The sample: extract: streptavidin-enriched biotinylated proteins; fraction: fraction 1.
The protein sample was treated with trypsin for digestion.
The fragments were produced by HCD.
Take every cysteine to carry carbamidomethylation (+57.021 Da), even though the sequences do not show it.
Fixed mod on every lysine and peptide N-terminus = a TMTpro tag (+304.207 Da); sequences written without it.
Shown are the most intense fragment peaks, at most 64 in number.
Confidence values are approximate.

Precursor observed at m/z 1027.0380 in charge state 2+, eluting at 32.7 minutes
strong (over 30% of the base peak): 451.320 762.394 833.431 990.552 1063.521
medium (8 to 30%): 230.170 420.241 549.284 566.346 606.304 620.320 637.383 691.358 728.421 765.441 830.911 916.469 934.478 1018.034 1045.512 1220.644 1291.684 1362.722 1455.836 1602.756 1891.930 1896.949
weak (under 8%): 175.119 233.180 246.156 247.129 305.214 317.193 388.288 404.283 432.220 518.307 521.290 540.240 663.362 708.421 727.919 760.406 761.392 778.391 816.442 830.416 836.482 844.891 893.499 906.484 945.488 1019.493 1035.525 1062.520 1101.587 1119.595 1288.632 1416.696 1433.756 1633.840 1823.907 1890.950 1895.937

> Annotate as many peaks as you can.
y1 +K 451.320 | y2 +D 566.346 | y3 +A 637.383 | y4 +A 708.421 | y5 +G 765.441 | y6 +A 836.482 | y7 +G 893.499 | y8 +P 990.552 | y9 +E 1119.595 | y10 +T 1220.644 | y11 +A 1291.684 | y12 +A 1362.722 | y13 +A 1433.756 | y15 +EA 1633.840 | b1 +D 420.241 | b2 +E 549.284 | b3 +A 620.320 | b4 +A 691.358 | b5 +A 762.394 | b6 +A 833.431 | b7 +T 934.478 | b8 +E 1063.521 | b11 +PGA 1288.632 | b13 +GA 1416.696 | b15 +AD 1602.756 | y9-H2O 1101.587 | b7-H2O 916.469 | b8-H2O 1045.512 | a2 521.290 | a4 663.362 | a7 906.484 | a8 1035.525 | prec-H2O^2 1018.034 | intact tag 305.214

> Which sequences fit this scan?
1. DEAAAATEPGAGAADK: 0.99

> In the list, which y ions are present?
y1, y2, y3, y4, y5, y6, y7, y8, y9, y10, y11, y12, y13 and y15.

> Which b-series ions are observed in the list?
b1, b2, b3, b4, b5, b6, b7, b8, b11, b13 and b15.

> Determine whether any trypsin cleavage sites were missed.
The peptide contains none.